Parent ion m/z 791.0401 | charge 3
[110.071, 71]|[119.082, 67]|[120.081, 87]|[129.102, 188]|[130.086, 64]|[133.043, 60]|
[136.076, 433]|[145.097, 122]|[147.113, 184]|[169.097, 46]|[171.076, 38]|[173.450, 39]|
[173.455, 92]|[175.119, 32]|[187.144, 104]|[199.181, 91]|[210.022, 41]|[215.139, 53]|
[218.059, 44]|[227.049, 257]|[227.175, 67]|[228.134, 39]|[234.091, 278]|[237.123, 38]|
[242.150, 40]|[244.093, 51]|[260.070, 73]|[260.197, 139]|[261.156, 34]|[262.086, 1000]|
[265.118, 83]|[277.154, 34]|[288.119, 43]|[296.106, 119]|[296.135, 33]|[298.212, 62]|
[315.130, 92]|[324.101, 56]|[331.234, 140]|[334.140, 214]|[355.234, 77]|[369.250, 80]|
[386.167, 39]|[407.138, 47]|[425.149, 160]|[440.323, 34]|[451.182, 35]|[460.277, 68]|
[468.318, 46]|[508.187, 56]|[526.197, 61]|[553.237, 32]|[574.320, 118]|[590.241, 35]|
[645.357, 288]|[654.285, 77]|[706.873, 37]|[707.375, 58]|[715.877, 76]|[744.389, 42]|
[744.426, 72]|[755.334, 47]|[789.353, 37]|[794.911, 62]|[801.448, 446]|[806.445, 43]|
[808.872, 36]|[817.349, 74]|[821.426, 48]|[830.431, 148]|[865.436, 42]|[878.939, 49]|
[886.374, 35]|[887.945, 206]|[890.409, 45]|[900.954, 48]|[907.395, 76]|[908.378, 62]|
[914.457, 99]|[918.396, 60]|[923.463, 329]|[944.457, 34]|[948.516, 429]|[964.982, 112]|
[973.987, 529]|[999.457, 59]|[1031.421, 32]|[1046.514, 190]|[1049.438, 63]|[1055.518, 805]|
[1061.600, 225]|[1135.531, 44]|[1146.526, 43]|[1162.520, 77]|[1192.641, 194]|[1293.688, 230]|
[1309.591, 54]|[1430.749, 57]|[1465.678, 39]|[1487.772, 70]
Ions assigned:
ion	m/z
imm(H)	110.071
imm(F)	120.081
y1-H2O	129.102
y1-NH3	130.086
imm(C(cam))	133.043
imm(Y)	136.076
y1	147.113
internal-GVA	228.134
a2	234.091
internal-YT-CO	237.123
internal-NE	244.093
y2	260.197
b2	262.086
internal-YT	265.118
internal-TAD	288.119
internal-C[+57.0215]Y-CO	296.106
internal-TGH	296.135
internal-ANE	315.130
internal-C[+57.0215]Y	324.101
y3	331.234
internal-ANEA	386.167
b3-H2O	407.138
b3	425.149
internal-YTAD	451.182
y4	460.277
b4-H2O	508.187
b4	526.197
y5	574.320
b11²⁺	590.241
y6	645.357
y13-H2O²⁺	706.873
y13-H2O²⁺+i	707.375
y13²⁺	715.877
y14²⁺	744.389
y7	744.426
y15²⁺	794.911
y8	801.448
y16-H2O²⁺	821.426
y16²⁺	830.431
y17-H2O²⁺	878.939
y17²⁺	887.945
y18-H2O²⁺	914.457
y18²⁺	923.463
y9	948.516
y19-H2O²⁺	964.982
y19²⁺	973.987
y20-H2O²⁺	1046.514
y20²⁺	1055.518
y10	1061.600
y21²⁺	1135.531
y11	1192.641
y12	1293.688
y13	1430.749
y14	1487.772
Proposed peptide: TC[+57.0215]YTADATGHTMLFGVANEALK, 99%
Molecular formula: C102H159N27O34S2 | Monoisotopic mass: 2370.0984 Da | Precursor error: +0.0 ppm | Cleavages seen: 21 of 21 | Protein match: Fumarate reductase flavoprotein subunit (frdA, A0AA86AJI6) | Protein positions: 149-170 | Species: Sulfurospirillum multivorans | Observed mass: 2370.098 Da | Stretches of unproven order: none

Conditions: The study's record names Sulfurospirillum multivorans and Sulfurospirillum cavolei NBRC 109482. Sample conditions: material: cells; extract: crude extract, short SDS gel cleanup. Digest: trypsin. Note that the data were acquired on Orbitrap Fusion with HCD fragmentation.